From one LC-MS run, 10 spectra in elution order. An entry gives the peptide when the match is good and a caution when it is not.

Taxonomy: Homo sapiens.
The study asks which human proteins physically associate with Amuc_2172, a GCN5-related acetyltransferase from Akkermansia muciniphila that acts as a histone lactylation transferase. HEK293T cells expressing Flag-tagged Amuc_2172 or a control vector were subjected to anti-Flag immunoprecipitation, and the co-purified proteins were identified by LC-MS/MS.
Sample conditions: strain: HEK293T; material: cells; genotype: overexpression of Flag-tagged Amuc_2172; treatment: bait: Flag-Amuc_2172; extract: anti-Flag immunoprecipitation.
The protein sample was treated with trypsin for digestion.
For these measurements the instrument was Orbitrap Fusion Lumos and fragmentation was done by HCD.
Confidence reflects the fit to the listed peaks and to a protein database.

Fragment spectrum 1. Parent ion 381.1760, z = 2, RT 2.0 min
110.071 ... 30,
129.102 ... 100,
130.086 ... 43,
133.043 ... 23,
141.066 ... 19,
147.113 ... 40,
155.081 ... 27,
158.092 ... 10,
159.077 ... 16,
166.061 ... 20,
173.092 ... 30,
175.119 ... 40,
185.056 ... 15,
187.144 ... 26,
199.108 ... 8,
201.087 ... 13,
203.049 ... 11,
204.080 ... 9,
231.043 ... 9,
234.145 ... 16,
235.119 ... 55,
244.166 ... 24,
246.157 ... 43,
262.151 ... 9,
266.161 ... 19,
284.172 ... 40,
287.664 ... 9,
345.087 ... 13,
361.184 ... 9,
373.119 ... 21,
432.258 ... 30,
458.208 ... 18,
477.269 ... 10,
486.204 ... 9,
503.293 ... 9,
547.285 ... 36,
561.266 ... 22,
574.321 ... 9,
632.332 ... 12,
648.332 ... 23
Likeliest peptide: AEAEDAR
Estimated confidence: probable, 95%
Next best: n/a
Precursor mass error: +3.0 ppm
Share of listed intensity explained: 18%
Peaks accounted for:
- 158.092: y1-NH3
- 173.092: a2
- 175.119: y1
- 201.087: b2
- 246.157: y2
- 361.184: y3
- 561.266: y5

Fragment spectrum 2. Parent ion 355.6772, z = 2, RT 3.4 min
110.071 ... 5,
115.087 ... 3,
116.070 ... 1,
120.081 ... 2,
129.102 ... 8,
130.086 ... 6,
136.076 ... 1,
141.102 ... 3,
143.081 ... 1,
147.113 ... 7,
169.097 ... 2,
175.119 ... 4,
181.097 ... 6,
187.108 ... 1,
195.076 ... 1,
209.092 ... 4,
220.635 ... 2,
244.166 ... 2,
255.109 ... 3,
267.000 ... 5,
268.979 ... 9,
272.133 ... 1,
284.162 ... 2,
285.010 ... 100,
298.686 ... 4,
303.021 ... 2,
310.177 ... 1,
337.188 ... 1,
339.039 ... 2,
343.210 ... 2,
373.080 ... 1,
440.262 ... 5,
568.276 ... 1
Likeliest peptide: AAGGGSYK
Estimated confidence: probable, 90%
Next best: n/a
Precursor mass error: +0.5 ppm
Share of listed intensity explained: 15%
Peaks accounted for:
- 115.087: a2
- 129.102: y1-H2O
- 130.086: y1-NH3
- 136.076: immonium Y
- 143.081: b2
- 147.113: y1
- 310.177: y2
- 568.276: y6

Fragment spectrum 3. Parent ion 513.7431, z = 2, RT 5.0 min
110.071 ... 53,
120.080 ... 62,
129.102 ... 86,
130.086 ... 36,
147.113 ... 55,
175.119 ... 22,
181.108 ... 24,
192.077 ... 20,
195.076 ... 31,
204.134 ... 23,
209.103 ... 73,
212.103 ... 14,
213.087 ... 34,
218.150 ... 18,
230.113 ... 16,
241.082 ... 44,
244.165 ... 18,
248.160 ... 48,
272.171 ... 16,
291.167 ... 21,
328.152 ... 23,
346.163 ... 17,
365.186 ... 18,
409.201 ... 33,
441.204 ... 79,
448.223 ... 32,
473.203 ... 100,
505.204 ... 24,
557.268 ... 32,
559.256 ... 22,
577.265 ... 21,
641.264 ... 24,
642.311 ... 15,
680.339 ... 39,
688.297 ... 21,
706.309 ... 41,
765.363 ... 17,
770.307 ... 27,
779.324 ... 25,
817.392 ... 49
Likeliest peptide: FNAHHGDTK
Estimated confidence: confident, 99%
Next best: n/a
Precursor mass error: +3.7 ppm
Share of listed intensity explained: 31%
Peaks accounted for:
- 110.071: immonium H
- 120.080: immonium F
- 129.102: y1-H2O
- 130.086: y1-NH3
- 147.113: y1
- 248.160: y2
- 346.163: y3-NH3
- 557.268: y5
- 765.363: y7
- 779.324: b7

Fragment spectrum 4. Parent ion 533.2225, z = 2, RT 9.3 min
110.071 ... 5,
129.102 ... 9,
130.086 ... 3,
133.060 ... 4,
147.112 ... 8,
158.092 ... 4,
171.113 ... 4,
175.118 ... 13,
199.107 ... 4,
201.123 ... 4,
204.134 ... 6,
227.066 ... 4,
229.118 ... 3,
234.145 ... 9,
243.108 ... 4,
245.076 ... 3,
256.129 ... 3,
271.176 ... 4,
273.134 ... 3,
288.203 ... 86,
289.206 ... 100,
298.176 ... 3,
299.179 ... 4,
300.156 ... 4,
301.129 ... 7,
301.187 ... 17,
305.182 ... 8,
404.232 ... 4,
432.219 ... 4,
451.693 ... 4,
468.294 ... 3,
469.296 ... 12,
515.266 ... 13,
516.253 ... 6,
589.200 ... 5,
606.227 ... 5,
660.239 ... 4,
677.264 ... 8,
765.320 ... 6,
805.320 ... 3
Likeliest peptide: YHC(+57.02)NADTGK
Estimated confidence: probable, 90%
Next best: n/a
Precursor mass error: -3.8 ppm
Share of listed intensity explained: 15%
Peaks accounted for:
- 110.071: immonium H
- 129.102: y1-H2O
- 130.086: y1-NH3
- 147.112: y1
- 204.134: y2
- 273.134: a2
- 301.129: b2
- 305.182: y3
- 451.693: y8^2
- 765.320: y7

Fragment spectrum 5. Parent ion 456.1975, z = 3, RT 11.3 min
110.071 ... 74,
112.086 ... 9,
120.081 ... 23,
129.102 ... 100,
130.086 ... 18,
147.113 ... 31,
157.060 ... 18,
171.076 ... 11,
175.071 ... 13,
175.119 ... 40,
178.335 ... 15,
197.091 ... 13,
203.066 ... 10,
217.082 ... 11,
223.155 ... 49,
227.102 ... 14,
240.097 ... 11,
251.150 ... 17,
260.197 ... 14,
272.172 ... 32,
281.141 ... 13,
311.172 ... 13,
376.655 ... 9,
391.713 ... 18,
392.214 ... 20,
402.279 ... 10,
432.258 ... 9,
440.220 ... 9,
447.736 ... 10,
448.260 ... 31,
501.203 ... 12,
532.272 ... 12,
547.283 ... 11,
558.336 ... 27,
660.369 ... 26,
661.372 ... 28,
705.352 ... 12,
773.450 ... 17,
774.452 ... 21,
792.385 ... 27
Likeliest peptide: SDDEQSSADKER
Estimated confidence: probable, 90%
Next best: n/a
Precursor mass error: +4.6 ppm
Share of listed intensity explained: 15%
Peaks accounted for:
- 112.086: immonium R-NH3
- 175.071: a2
- 175.119: y1
- 203.066: b2
- 432.258: y3
- 547.283: y4
- 705.352: y6
- 792.385: y7

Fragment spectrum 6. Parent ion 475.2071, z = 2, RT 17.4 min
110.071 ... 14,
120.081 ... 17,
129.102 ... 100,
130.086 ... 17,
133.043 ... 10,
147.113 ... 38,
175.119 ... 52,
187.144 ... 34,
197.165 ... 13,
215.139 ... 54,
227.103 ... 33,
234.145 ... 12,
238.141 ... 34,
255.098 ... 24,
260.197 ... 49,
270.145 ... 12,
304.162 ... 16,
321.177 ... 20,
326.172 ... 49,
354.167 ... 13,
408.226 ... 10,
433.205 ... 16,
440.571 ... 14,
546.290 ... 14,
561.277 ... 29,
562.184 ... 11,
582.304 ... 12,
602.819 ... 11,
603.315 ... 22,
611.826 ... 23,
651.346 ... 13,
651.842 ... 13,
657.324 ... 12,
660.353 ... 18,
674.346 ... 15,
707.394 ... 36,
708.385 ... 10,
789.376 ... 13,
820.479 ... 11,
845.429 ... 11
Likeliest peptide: C(+57.02)DQLEER
Estimated confidence: confident, 99%
Next best: n/a
Precursor mass error: +2.7 ppm
Share of listed intensity explained: 16%
Peaks accounted for:
- 133.043: a1
- 175.119: y1
- 304.162: y2
- 433.205: y3
- 546.290: y4
- 657.324: y5-NH3
- 674.346: y5
- 789.376: y6

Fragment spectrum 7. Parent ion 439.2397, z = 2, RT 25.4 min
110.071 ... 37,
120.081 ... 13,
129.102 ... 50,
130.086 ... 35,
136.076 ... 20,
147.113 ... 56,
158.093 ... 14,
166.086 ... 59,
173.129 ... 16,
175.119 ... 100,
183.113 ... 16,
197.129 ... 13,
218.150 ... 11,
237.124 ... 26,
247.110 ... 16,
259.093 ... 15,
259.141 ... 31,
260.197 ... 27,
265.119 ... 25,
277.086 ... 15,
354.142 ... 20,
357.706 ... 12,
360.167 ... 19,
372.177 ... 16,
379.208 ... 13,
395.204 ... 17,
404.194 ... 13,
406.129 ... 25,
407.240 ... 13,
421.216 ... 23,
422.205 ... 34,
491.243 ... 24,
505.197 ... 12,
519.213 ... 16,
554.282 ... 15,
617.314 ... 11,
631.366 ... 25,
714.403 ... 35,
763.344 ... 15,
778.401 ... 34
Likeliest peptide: VM(+15.99)EELLK
Estimated confidence: confident, 99%
Next best: n/a
Precursor mass error: +2.5 ppm
Share of listed intensity explained: 40%
Peaks accounted for:
- 129.102: y1-H2O
- 130.086: y1-NH3
- 147.113: y1
- 183.113: b2-CH4SO
- 247.110: b2
- 260.197: y2
- 372.177: internal EEL
- 406.129: internal M(+15.99)EE
- 407.240: precursor-CH4SO^2
- 505.197: b4
- 519.213: internal M(+15.99)EEL
- 554.282: b5-CH4SO
- 631.366: y5
- 714.403: y6-CH4SO
- 778.401: y6

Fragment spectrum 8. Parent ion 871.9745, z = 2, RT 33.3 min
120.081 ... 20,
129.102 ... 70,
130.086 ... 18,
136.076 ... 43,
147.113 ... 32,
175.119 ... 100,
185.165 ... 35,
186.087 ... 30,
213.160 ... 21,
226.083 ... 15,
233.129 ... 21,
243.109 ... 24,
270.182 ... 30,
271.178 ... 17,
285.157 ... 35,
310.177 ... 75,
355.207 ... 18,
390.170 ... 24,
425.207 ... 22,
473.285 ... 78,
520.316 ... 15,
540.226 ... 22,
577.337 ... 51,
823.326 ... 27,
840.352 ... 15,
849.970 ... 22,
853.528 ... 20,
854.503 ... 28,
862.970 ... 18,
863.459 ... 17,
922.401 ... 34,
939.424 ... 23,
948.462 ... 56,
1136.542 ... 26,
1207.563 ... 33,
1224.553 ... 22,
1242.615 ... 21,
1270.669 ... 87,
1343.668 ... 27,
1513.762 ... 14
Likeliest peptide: LVGLTGTREEVDQVAR
Estimated confidence: probable, 90%
Next best: n/a
Precursor mass error: +1.3 ppm
Share of listed intensity explained: 34%
Peaks accounted for:
- 175.119: y1
- 185.165: a2
- 213.160: b2
- 270.182: b3
- 473.285: y4
- 862.970: precursor-H2O^2
- 863.459: precursor-NH3^2
- 1242.615: y11-NH3
- 1270.669: b12
- 1343.668: y12-NH3
- 1513.762: y14-NH3

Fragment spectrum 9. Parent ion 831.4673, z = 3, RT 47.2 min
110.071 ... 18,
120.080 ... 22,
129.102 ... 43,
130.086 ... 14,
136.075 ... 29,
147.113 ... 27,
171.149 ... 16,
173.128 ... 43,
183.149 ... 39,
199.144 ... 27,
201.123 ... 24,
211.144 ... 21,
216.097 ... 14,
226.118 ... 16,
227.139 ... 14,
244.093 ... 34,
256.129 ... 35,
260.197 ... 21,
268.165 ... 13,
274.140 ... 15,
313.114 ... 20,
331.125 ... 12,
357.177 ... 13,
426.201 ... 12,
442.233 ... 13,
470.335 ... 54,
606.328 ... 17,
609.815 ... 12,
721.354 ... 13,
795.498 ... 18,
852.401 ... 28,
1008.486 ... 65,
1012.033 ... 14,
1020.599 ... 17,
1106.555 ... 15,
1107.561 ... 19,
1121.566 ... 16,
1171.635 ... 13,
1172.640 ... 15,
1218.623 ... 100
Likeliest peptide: SSVVTAVKFTISDHPQPIDPLLK
Estimated confidence: probable, 90%
Next best: n/a
Precursor mass error: +4.6 ppm
Share of listed intensity explained: 31%
Peaks accounted for:
- 110.071: immonium H
- 120.080: immonium F
- 129.102: y1-H2O
- 130.086: y1-NH3
- 147.113: y1
- 256.129: b3-H2O
- 260.197: y2
- 274.140: b3
- 470.335: y4
- 795.498: y7
- 1012.033: b19^2
- 1020.599: y9

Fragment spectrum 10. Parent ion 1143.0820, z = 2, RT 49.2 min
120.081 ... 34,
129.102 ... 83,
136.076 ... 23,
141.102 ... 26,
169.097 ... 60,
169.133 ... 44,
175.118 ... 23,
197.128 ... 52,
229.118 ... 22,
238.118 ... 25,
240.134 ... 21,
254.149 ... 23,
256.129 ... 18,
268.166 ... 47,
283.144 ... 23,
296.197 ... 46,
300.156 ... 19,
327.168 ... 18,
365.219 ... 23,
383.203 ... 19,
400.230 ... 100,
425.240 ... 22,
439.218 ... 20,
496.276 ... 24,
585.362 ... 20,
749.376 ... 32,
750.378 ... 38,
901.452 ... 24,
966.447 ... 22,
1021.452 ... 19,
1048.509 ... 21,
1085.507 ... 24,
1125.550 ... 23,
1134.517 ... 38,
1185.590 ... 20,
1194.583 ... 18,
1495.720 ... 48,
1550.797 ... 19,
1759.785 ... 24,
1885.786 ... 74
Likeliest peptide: ILSVLGEC(+57.02)LDHFGPGC(+57.02)VGVQK
Estimated confidence: possible, 60%
Next best: n/a
Peaks accounted for:
- 120.081: immonium F
- 129.102: y1-H2O
- 296.197: b3-H2O
- 901.452: y9
- 1048.509: y10
- 1185.590: y11
- 1759.785: y16